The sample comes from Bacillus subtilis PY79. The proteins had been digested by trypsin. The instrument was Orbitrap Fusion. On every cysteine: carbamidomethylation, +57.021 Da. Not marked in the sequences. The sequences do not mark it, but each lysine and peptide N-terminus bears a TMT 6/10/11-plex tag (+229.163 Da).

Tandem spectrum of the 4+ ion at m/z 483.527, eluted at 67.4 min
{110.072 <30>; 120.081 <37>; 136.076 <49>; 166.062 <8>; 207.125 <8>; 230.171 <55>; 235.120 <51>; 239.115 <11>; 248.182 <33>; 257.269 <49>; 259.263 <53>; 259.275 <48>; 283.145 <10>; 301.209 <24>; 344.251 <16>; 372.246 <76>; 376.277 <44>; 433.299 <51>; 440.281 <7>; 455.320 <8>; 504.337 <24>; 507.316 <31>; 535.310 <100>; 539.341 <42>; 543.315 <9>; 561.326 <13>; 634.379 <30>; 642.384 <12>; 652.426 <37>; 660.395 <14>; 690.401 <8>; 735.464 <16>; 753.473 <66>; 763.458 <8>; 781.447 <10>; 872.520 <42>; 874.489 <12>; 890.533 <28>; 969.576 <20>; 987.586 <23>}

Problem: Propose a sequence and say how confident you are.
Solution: AAYVFYPHTIYK
Certainty: very strong

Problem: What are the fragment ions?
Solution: 376.277: y1, 539.341: y2, 652.426: y3, 753.473: y4, 890.533: y5, 987.586: y6, 301.209: b1, 372.246: b2, 535.310: b3, 634.379: b4, 781.447: b5, 735.464: y4-H2O, 872.520: y5-H2O, 969.576: y6-H2O, 344.251: a2, 507.316: a3, 207.125: int(PH-CO), 235.120: int(PH), 239.115: int(HT), 110.072: imm. H, 120.081: imm. F, 136.076: imm. Y, 230.171: whole tag

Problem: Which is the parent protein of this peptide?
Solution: Ribonucleoside-diphosphate reductase subunit alpha (nrdE, P50620), residues 297 to 308.

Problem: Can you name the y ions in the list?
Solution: y1, y2, y3, y4, y5 and y6.

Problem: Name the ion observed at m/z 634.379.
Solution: m/z 634.379 represents b4, namely the first 4 residues (AAYV), charge 1+.